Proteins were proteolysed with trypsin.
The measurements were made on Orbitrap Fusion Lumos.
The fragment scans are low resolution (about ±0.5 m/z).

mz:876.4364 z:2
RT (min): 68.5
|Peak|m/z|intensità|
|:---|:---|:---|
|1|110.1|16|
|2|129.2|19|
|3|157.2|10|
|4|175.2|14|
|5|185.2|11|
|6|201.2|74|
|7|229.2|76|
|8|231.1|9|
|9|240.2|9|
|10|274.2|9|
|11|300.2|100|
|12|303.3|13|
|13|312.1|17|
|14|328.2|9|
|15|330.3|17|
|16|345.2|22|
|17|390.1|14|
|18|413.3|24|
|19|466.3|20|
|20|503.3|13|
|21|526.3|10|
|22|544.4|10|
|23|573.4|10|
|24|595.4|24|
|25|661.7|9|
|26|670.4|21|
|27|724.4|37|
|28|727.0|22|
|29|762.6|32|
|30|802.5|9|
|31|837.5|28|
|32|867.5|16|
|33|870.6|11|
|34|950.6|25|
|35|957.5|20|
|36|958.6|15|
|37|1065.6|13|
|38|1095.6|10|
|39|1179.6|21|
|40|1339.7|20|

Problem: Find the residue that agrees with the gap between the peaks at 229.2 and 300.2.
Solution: Subtraction gives 71.0, which matches the residue mass of alanine (A) (71.0).

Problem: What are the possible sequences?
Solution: DIALC(+57.02)NDLIEEYRK, very strong

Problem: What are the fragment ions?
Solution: 129.2 y1-H2O; 201.2 a2; 229.2 b2; 300.2 b3; 303.3 y2; 413.3 b4; 466.3 y3; 573.4 b5; 595.4 y4; 670.4 b6-NH3; 724.4 y5; 727.0 y11 2+; 762.6 y12 2+; 802.5 b7; 837.5 y6; 867.5 precursor-H2O 2+; 950.6 y7; 1065.6 y8; 1179.6 y9; 1339.7 y10

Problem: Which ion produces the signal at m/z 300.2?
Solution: m/z 300.2 = b3; the first 3 residues (DIA), charge 1+.

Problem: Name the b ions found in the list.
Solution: b2, b3, b4, b5 and b7.

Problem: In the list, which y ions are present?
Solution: y2, y3, y4, y5, y6, y7, y8, y9, y10, y11 and y12.

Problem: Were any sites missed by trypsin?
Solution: 1 (after R13).